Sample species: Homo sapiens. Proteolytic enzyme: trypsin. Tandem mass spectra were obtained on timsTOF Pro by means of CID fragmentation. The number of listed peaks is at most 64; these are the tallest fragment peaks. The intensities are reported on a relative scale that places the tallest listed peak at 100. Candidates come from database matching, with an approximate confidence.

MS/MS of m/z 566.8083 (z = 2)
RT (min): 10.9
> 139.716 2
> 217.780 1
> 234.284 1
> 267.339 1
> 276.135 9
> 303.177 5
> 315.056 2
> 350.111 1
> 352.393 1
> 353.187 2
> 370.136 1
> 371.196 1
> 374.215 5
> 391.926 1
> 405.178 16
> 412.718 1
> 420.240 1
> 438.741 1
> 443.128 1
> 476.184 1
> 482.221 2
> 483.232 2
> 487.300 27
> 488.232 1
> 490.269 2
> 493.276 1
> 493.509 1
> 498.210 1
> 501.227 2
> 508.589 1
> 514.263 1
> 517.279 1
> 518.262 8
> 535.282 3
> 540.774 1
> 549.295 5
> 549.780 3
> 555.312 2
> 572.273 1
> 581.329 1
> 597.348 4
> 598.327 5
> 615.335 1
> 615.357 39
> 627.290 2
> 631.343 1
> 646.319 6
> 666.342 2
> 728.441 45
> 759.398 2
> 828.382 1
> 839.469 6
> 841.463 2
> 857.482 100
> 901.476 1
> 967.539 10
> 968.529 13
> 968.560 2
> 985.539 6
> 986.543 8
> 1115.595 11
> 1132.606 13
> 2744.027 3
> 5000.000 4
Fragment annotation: y3+ (303.177), y4+ (374.215), y5+ (487.300), y6+ (615.357), y7+ (728.441), y8+ (857.482), y9+ (985.539), y9++ (493.276), b2+ (276.135), b3+ (405.178), b4+ (518.262), b5+ (646.319), b6+ (759.398), b8+ (901.476), y6-NH3+ (598.327), y8-H2O+ (839.469), y8-H2O++ (420.240), y9-H2O+ (967.539), y9-NH3+ (968.529), b4-NH3+ (501.227), a4+ (490.269), precursor+ (1132.606)
Sequence: FQELQLAAGR
Match confidence: near certain, 99%
Modifications: none
Error: -1.4 ppm
Cleavages seen: 8 of 9
Neutral mass: 1131.602 Da